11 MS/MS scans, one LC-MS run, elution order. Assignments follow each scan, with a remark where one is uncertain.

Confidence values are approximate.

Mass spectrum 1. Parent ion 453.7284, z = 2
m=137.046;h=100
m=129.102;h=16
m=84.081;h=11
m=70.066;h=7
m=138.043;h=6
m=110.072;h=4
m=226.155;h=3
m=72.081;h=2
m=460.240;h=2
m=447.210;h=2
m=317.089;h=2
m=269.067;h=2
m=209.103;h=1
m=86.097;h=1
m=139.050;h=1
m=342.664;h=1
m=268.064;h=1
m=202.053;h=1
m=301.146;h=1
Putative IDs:
  HATHPGTSV 90%
Theoretical neutral mass: 905.4355 Da
Precursor error: +7.4 ppm
Explained intensity: 12%
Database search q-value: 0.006
Peak annotations:
y5: 460.240
b2: 209.103
b4: 447.210
b6^2: 301.146
b7-H2O^2: 342.664
Imm-P: 70.066
Imm-V: 72.081
Imm-H: 110.072

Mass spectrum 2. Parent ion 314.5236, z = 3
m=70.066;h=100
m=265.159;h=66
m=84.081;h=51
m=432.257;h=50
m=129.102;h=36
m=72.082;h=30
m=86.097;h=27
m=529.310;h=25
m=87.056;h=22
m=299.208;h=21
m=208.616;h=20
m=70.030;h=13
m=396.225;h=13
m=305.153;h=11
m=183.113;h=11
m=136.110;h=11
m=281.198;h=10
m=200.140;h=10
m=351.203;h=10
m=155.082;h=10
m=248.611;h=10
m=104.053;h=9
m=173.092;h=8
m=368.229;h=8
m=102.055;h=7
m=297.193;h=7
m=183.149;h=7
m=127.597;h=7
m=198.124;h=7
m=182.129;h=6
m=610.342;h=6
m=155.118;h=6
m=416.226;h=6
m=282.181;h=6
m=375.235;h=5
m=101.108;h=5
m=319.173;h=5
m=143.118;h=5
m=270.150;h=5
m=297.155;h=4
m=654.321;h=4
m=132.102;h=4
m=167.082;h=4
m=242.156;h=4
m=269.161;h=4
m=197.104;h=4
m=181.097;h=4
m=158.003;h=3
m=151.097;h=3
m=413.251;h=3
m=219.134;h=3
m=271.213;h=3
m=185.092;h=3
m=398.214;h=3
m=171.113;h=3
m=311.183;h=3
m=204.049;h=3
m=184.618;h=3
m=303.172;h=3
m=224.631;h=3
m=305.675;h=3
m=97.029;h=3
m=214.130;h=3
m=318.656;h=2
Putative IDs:
  KAVNPGRSL 99%
Theoretical neutral mass: 940.5454 Da
Precursor error: +3.8 ppm
Explained intensity: 67%
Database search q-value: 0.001
Peak annotations:
y1: 132.102
y2: 219.134
y3: 375.235
y4: 432.257
y5: 529.310
y5^2: 265.159
b2: 200.140
b3: 299.208
b4: 413.251
b2-H2O: 182.129
b2-NH3: 183.113
b3-H2O: 281.198
b3-NH3: 282.181
b4-NH3: 396.225
b4-H2O^2: 198.124
a1: 101.108
a3: 271.213
AV-CO internal: 143.118
PG internal: 155.082
AV internal: 171.113
GR internal: 214.130
PGR internal: 311.183
PGRS internal: 398.214
Imm-P: 70.066
Imm-V: 72.082
Imm-K-NH3: 84.081
Imm-L/I: 86.097
Imm-N: 87.056

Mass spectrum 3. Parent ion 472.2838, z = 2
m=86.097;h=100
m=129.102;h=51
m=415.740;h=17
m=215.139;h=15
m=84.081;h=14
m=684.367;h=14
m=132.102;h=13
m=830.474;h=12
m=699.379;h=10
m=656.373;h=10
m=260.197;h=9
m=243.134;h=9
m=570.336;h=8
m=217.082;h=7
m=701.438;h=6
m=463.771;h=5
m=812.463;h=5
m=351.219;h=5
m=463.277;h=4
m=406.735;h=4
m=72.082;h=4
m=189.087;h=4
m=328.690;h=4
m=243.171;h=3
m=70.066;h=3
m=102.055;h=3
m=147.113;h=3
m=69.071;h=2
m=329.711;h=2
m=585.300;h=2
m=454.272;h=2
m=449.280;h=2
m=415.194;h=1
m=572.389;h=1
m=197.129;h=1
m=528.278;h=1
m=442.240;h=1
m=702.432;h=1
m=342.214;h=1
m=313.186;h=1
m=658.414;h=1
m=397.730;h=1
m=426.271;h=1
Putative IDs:
  IEERGVKL 99%
Theoretical neutral mass: 942.5498 Da
Precursor error: +3.4 ppm
Explained intensity: 72%
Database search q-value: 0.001
Peak annotations:
y1: 132.102
y2: 260.197
y5: 572.389
y6: 701.438
y6^2: 351.219
y7: 830.474
y7^2: 415.740
b2: 243.134
b4: 528.278
b5: 585.300
b6: 684.367
b7: 812.463
b7^2: 406.735
y2-NH3: 243.171
y6-H2O^2: 342.214
b7-H2O^2: 397.730
a2: 215.139
a6: 656.373
precursor-H2O^2: 463.277
precursor-NH3^2: 463.771
EER internal: 415.194
ERGV internal: 442.240
Imm-V: 72.082
Imm-K-NH3: 84.081
Imm-L/I: 86.097
Imm-E: 102.055

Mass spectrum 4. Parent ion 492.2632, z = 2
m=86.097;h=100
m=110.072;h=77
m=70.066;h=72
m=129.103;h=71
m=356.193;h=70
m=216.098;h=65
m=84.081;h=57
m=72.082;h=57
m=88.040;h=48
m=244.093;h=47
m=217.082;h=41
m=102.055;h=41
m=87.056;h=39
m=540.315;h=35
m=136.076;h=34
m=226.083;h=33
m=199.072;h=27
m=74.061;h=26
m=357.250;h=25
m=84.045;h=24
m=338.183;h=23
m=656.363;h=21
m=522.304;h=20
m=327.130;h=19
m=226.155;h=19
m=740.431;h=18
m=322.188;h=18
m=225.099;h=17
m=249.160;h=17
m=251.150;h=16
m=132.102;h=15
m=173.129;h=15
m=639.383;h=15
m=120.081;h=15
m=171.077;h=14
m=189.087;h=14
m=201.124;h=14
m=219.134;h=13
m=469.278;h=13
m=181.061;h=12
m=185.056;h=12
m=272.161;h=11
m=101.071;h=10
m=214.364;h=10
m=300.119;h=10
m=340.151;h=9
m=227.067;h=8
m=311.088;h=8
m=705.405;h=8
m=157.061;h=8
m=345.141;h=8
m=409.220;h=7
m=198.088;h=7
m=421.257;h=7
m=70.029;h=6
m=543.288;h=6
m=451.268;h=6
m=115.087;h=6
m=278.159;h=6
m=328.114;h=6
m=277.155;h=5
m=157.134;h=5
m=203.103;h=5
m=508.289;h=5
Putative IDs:
  NETVAIHSL 99%
Theoretical neutral mass: 982.5084 Da
Precursor error: +3.5 ppm
Explained intensity: 58%
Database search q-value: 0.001
Peak annotations:
y1: 132.102
y2: 219.134
y3: 356.193
y4: 469.278
y5: 540.315
y6: 639.383
y7: 740.431
b2: 244.093
b3: 345.141
y2-H2O: 201.124
y3-H2O: 338.183
y4-H2O: 451.268
y5-H2O: 522.304
b2-H2O: 226.083
b2-NH3: 227.067
b3-H2O: 327.130
b3-NH3: 328.114
a1: 87.056
a2: 216.098
HS internal: 225.099
IH internal: 251.150
TVA internal: 272.161
AIH internal: 322.188
AIHS internal: 409.220
VAIH internal: 421.257
Imm-V: 72.082
Imm-T: 74.061
Imm-E-H2O: 84.045
Imm-L/I: 86.097
Imm-E: 102.055
Imm-H: 110.072

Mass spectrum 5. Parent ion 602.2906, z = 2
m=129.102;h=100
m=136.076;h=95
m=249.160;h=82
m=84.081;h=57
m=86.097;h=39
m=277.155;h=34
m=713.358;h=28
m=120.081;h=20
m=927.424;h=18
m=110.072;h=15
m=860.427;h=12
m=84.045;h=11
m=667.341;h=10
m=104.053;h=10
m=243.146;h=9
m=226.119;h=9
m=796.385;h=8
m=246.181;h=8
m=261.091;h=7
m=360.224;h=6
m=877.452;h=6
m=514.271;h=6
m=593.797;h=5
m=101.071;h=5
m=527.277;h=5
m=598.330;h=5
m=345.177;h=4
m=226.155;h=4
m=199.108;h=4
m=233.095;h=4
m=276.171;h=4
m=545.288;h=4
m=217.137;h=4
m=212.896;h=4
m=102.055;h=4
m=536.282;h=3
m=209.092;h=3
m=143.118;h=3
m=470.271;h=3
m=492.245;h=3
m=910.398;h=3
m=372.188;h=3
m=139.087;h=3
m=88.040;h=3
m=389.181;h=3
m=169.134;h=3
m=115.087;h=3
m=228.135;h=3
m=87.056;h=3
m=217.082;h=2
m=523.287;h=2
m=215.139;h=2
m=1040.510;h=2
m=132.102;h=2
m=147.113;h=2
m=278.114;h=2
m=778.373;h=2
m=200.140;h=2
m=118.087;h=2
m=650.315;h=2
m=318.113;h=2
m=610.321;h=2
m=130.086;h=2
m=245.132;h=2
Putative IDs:
  YLMEGSYNKV 99%
Theoretical neutral mass: 1202.5642 Da
Precursor error: +2.1 ppm
Explained intensity: 60%
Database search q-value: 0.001
Peak annotations:
y1: 118.087
y2: 246.181
y3: 360.224
y4: 523.287
y5: 610.321
y6: 667.341
y7: 796.385
y8: 927.424
y9: 1040.510
b2: 277.155
y6-NH3: 650.315
y7-H2O: 778.373
y8-NH3: 910.398
a2: 249.160
LM-CO internal: 217.137
ME-CO internal: 233.095
NK internal: 243.146
LM internal: 245.132
ME internal: 261.091
YN internal: 278.114
MEG internal: 318.113
Imm-E-H2O: 84.045
Imm-K-NH3: 84.081
Imm-L/I: 86.097
Imm-N: 87.056
Imm-E: 102.055
Imm-M: 104.053
Imm-Y: 136.076

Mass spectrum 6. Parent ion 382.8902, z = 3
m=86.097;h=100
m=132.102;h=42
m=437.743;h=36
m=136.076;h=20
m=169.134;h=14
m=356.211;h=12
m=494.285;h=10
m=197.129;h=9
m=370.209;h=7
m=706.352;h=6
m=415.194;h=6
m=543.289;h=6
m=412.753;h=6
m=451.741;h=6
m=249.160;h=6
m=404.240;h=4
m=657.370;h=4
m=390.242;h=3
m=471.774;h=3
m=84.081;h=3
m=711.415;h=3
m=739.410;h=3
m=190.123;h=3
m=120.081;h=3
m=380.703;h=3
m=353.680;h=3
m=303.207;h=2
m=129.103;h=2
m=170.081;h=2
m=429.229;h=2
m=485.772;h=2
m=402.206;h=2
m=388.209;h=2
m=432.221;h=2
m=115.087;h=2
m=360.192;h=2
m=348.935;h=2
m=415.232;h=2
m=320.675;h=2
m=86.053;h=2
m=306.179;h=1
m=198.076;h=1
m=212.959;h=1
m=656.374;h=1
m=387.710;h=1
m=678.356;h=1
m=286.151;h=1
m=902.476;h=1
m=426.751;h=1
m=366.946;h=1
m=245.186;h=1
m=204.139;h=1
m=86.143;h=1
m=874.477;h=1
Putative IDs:
  REEKPVYIL 99%
Theoretical neutral mass: 1145.6445 Da
Precursor error: +3.8 ppm
Explained intensity: 63%
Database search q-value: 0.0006
Peak annotations:
y1: 132.102
y2: 245.186
b2: 286.151
b3: 415.194
b4: 543.289
b5^2: 320.675
b6: 739.410
b6^2: 370.209
b7: 902.476
b7^2: 451.741
y3-H2O: 390.242
a6: 711.415
a7: 874.477
PV-CO internal: 169.134
PV internal: 197.129
PVY internal: 360.192
Imm-K-NH3: 84.081
Imm-L/I: 86.097
Imm-Y: 136.076

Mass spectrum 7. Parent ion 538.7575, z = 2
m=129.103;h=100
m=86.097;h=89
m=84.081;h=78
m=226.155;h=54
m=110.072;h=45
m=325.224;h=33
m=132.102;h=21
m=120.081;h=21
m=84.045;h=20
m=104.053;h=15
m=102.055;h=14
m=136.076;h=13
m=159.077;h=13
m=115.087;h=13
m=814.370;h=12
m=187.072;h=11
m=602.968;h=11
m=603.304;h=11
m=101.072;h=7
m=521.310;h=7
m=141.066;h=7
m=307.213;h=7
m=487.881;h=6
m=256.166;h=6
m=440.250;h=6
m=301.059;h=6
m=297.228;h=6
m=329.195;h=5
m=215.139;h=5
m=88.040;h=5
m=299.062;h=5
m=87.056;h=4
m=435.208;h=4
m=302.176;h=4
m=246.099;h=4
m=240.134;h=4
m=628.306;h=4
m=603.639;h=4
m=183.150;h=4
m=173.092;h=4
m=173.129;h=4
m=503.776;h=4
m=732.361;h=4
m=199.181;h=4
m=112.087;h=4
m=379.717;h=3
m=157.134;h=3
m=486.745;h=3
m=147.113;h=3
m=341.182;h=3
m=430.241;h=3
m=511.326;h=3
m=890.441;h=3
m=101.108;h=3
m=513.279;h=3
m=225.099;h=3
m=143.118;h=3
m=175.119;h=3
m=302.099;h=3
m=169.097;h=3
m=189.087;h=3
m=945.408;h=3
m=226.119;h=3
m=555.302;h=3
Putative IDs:
  GEDLRQDML 80%
Peak annotations:
y1: 132.102
y7: 890.441
b2: 187.072
b3: 302.099
b7: 814.370
b8: 945.408
a2: 159.077
DLRQ internal: 513.279
Imm-E-H2O: 84.045
Imm-L/I: 86.097
Imm-D: 88.040
Imm-Q: 101.072
Imm-E: 102.055
Imm-M: 104.053
Imm-R-NH3: 112.087

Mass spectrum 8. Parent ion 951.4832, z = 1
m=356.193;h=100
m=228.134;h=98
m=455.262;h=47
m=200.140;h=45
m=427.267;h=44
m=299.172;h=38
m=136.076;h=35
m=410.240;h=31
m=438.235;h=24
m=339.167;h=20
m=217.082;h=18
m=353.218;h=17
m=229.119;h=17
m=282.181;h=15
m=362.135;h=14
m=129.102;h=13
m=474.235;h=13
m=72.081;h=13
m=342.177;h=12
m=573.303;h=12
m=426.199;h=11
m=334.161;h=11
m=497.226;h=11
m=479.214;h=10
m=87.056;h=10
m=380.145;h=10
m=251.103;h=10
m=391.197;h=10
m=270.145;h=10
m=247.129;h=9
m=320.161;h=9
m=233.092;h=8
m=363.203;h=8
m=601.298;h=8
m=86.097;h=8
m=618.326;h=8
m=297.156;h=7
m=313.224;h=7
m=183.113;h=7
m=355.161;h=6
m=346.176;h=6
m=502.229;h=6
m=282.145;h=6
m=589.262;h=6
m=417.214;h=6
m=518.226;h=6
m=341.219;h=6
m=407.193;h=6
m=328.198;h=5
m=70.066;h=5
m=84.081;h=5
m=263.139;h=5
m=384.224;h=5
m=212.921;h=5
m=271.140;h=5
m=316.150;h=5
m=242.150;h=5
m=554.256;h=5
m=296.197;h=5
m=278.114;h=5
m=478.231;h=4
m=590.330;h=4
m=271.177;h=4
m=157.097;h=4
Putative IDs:
  NLAGVYSEV 99%
Theoretical neutral mass: 950.4709 Da
Precursor error: +5.3 ppm
Explained intensity: 75%
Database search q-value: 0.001
Peak annotations:
y2: 247.129
y3: 334.161
y4: 497.226
b2: 228.134
b3: 299.172
b4: 356.193
b5: 455.262
b6: 618.326
y2-H2O: 229.119
y3-H2O: 316.150
y4-H2O: 479.214
b4-NH3: 339.167
b5-NH3: 438.235
b6-NH3: 601.298
a1: 87.056
a2: 200.140
a3: 271.177
a4: 328.198
a5: 427.267
a6: 590.330
GV-CO internal: 129.102
GV internal: 157.097
SE internal: 217.082
YS-H2O internal: 233.092
LAG internal: 242.150
YS internal: 251.103
VY internal: 263.139
GVY internal: 320.161
LAGV internal: 341.219
YSE-H2O internal: 362.135
YSE internal: 380.145
AGVY internal: 391.197
GVYS internal: 407.193
Imm-V: 72.081
Imm-L/I: 86.097
Imm-Y: 136.076

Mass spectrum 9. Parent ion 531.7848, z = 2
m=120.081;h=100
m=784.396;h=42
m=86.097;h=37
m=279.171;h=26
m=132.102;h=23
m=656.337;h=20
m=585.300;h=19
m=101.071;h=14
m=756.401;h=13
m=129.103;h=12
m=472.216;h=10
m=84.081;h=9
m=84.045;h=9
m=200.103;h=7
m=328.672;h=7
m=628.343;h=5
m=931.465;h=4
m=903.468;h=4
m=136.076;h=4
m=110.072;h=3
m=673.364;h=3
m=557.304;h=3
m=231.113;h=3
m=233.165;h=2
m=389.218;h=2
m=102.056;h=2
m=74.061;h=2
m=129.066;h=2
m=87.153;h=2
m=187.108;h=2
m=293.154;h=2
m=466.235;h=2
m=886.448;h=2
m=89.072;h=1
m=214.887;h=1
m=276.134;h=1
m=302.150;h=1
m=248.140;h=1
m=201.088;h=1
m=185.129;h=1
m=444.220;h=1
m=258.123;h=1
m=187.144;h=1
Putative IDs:
  REGEIAQFL 99%
Theoretical neutral mass: 1061.5506 Da
Precursor error: +4.2 ppm
Explained intensity: 87%
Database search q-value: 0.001
Peak annotations:
y1: 132.102
y2: 279.171
b4: 472.216
b5: 585.300
b5^2: 293.154
b6: 656.337
b6^2: 328.672
b7: 784.396
b8: 931.465
b8^2: 466.235
y3-H2O: 389.218
a4: 444.220
a5: 557.304
a6: 628.343
a7: 756.401
a8: 903.468
IA internal: 185.129
AQ internal: 200.103
QF-CO internal: 248.140
QF internal: 276.134
Imm-E-H2O: 84.045
Imm-L/I: 86.097
Imm-Q: 101.071
Imm-E: 102.056
Imm-F: 120.081

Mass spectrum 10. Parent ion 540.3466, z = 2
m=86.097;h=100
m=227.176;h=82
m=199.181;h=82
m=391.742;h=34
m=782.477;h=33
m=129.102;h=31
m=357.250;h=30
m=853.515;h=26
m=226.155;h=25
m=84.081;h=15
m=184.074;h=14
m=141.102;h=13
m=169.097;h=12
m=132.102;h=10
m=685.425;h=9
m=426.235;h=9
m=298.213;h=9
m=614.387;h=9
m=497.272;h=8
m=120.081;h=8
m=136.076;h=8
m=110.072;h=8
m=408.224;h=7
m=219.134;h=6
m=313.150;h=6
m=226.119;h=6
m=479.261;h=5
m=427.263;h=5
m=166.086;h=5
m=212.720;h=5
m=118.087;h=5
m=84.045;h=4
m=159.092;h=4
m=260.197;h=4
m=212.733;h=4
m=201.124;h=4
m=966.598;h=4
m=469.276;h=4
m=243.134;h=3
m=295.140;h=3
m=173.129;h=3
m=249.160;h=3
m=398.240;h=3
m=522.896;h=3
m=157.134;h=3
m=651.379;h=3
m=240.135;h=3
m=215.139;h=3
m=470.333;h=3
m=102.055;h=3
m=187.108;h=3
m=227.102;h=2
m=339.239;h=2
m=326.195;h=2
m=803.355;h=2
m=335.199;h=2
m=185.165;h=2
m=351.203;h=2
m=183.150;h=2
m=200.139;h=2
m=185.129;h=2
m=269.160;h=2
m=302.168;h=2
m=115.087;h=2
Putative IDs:
  ILAPAGSLPKI 99%
Theoretical neutral mass: 1078.6750 Da
Precursor error: +3.3 ppm
Explained intensity: 75%
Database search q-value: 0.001
Peak annotations:
y1: 132.102
y2: 260.197
y3: 357.250
y4: 470.333
y6: 614.387
y7: 685.425
y8: 782.477
y8^2: 391.742
y9: 853.515
y9^2: 427.263
y10: 966.598
b2: 227.176
b3: 298.213
y3-H2O: 339.239
a2: 199.181
AP-CO internal: 141.102
LA-CO internal: 157.134
AP internal: 169.097
SL-CO internal: 173.129
LA internal: 185.129
SL internal: 201.124
PAG internal: 226.119
PK internal: 226.155
APA internal: 240.135
PAGS internal: 313.150
PAGSL internal: 426.235
Imm-K-NH3: 84.081
Imm-L/I: 86.097

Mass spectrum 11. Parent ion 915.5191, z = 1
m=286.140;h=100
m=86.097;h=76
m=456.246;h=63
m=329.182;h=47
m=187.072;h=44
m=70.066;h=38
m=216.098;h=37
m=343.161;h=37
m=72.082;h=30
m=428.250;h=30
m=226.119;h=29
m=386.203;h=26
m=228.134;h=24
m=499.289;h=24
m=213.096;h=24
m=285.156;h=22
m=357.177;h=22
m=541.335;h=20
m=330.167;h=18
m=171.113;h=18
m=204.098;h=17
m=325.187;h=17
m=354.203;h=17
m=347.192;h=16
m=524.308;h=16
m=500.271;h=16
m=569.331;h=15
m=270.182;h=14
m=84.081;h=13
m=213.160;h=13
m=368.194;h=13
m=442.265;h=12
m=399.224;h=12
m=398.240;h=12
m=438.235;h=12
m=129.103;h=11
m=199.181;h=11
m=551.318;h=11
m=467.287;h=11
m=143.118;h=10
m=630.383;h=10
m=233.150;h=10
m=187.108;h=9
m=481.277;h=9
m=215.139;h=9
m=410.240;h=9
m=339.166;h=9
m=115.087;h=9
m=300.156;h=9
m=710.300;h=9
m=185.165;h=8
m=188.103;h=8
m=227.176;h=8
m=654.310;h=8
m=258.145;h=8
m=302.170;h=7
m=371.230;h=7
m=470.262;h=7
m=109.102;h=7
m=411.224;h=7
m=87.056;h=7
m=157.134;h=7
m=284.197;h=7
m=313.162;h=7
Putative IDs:
  GEVIGINTL 98%
Theoretical neutral mass: 914.5073 Da
Precursor error: +4.9 ppm
Explained intensity: 55%
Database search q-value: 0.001
Peak annotations:
y2: 233.150
y3: 347.192
y6: 630.383
b2: 187.072
b3: 286.140
b4: 399.224
b5: 456.246
b6: 569.331
y2-H2O: 215.139
y3-H2O: 329.182
y4-H2O: 442.265
y5-H2O: 499.289
y5-NH3: 500.271
b5-H2O: 438.235
b6-H2O: 551.318
a3: 258.145
a4: 371.230
a5: 428.250
a6: 541.335
VIG internal: 270.182
IGI internal: 284.197
GIN internal: 285.156
GINT internal: 386.203
IGIN internal: 398.240
Imm-V: 72.082
Imm-L/I: 86.097
Imm-N: 87.056

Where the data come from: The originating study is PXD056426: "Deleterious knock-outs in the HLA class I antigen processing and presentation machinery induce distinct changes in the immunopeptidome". Species sampled: Homo sapiens. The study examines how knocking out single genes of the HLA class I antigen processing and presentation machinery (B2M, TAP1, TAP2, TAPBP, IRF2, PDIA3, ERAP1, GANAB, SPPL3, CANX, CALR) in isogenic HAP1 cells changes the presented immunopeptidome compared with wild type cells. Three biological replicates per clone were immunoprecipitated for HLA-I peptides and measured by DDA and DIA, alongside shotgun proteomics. Sample details: strain: HAP1; material: cultured cells; extract: HLA class I immunopeptides (W6/32 immunoprecipitation). Digestion protocol: none (no protease). The spectra come from Q Exactive HF, and fragmentation was by HCD.